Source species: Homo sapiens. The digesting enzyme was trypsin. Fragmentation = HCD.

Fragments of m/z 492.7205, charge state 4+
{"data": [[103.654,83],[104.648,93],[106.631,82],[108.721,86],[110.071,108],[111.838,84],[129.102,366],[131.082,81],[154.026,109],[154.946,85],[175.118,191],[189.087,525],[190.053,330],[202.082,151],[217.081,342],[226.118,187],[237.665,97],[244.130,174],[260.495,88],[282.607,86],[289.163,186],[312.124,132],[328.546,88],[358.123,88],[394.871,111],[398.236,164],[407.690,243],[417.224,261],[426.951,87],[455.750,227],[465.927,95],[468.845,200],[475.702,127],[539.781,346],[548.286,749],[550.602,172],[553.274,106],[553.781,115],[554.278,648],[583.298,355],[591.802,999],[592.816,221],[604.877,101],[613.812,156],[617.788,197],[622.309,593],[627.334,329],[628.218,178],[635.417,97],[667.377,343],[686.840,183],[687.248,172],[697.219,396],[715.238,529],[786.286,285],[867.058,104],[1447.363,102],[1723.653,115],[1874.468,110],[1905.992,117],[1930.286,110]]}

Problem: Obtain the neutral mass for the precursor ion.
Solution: Neutral mass: 1966.853 Da; formula: (m/z − 1.00728) × 4.

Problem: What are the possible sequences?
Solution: (+43.01)-M(+15.99)EHNGSASNADKIHQNR [fairly high, 90%]

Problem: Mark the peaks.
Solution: immonium H = 110.071; y1 = 175.118; SN internal = 202.082; DK internal = 244.130; y2 = 289.163; b6++ = 358.123; y10+++ = 394.871; y6++ = 398.236; y3 = 417.224; y7++ = 455.750; y9-NH3++ = 539.781; y9++ = 548.286; y4 = 554.278; y10-NH3++ = 583.298; y10++ = 591.802; b5 = 628.218; y5 = 667.377; b6 = 715.238; b7 = 786.286